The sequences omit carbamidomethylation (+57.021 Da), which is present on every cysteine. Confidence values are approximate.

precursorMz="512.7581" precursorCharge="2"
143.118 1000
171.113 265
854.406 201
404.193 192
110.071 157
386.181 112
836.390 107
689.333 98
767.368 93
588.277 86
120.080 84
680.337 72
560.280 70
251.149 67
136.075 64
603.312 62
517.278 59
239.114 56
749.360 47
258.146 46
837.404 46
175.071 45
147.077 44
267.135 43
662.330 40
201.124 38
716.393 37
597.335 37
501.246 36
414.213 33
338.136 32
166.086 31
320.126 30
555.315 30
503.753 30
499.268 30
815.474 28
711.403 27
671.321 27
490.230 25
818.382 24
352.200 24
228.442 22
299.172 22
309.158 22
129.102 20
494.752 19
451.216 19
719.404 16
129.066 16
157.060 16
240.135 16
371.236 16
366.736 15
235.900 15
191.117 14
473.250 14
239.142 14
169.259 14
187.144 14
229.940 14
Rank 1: GLSSYLHTF, 0.99
Chemical formula: C48H69N11O14 | Calculated mass: 1023.5025 Da | Matched intensity: 81% | Backbone bonds with an ion: 7 of 8 | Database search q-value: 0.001 | Protein match: Aminopeptidase N (Anpep, P15684) | Protein's organism: Rattus norvegicus | Neutral mass: 1023.502 Da | Specificity: one end was not made by the enzyme
Labelled peaks:
110.071	immonium H
120.080	immonium F
136.075	immonium Y
143.118	a2
147.077	int. SS-28
157.060	int. SS-18
166.086	y1
171.113	b2
175.071	int. SS
201.124	int. LS
239.114	int. HT
240.135	b3-18
251.149	int. LH
258.146	b3
267.135	y2
320.126	int. SSY-18
338.136	int. SSY
352.200	int. LHT
386.181	y3-18
404.193	y3
414.213	int. YLH
451.216	int. LSSY
490.230	b5-18
499.268	y4-18
501.246	int. SYLH
503.753	precursor-18^2
517.278	y4
603.312	b6-18
662.330	y5-18
680.337	y5
749.360	y6-18
767.368	y6
836.390	y7-18
854.406	y7

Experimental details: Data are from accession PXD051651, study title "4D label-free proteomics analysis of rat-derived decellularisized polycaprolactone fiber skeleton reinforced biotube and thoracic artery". The sample was taken from Rattus norvegicus. The sample: material: decellularized polycaprolactone fiber reinforced biotube. Digested with trypsin. For these measurements the instrument was Orbitrap Fusion and fragmentation was done by HCD.